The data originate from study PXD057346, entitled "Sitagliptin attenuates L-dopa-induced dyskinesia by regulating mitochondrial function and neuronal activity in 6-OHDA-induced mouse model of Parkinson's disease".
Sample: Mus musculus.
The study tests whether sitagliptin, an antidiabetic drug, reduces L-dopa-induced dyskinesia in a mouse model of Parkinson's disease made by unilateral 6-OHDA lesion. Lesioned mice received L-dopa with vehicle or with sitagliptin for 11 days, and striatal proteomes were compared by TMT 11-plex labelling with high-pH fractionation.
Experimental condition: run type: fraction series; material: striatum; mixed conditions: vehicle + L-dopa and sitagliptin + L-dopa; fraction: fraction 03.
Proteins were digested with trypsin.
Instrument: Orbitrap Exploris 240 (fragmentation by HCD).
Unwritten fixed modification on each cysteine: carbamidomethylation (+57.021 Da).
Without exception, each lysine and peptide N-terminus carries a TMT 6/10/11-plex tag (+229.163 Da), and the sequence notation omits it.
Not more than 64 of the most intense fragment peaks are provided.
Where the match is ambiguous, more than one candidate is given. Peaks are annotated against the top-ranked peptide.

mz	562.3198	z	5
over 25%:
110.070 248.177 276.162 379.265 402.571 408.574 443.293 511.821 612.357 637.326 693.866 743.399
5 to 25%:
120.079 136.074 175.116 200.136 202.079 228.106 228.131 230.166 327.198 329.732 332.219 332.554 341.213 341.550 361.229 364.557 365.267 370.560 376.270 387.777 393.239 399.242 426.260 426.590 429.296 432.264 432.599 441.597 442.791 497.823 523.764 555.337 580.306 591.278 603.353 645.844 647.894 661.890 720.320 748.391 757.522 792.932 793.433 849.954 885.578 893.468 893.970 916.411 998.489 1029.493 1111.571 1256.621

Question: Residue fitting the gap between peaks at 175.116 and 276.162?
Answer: A gap of 101.046 fits threonine (T), residue mass 101.048.

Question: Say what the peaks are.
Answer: Imm-H at 110.07 | y1 at 175.12 | internal-VQ-CO at 200.14 | internal-SN at 202.08 | internal-VQ at 228.13 | tag ion at 230.17 | y2 at 276.16 | internal-VIN at 327.20 | b2(2+) at 329.73 | internal-INL at 341.21 | b5(3+) at 341.55 | b6(3+) at 370.56 | b3(2+) at 379.27 | b7(3+) at 408.57 | b8(3+) at 441.60 | b4(2+) at 443.29 | b5(2+) at 511.82 | y8(2+) at 523.76 | b6(2+) at 555.34 | y9(2+) at 580.31 | y4 at 591.28 | b7-H2O(2+) at 603.35 | b7(2+) at 612.36 | y10(2+) at 637.33 | b8(2+) at 661.89 | y11(2+) at 693.87 | y5 at 720.32 | y12(2+) at 743.40 | b3 at 757.52 | y13(2+) at 792.93 | y13(2+) M+1 at 793.43 | y14(2+) at 849.95 | b4 at 885.58 | y15(2+) at 893.47 | y15(2+) M+1 at 893.97 | y7-NH3 at 916.41 | y8-NH3 at 1029.49 | y10-NH3 at 1256.62

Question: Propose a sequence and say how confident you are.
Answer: KAVQHSNVVINLIGREWETR [0.99]

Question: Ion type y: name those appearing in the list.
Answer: y1, y2, y4, y5, y8, y9, y10, y11, y12, y13, y14 and y15.

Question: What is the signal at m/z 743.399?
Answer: The peak at m/z 743.399 comes from y12(2+), that is, the last 12 residues (VINLIGREWETR), charge 2+.

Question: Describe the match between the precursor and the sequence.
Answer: The error is -12.3 ppm, given a calculated m/z of 562.3267.

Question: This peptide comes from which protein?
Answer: NADH dehydrogenase [ubiquinone] 1 alpha subcomplex subunit 9, mitochondrial (Ndufa9, Q9DC69), residues 118 to 137.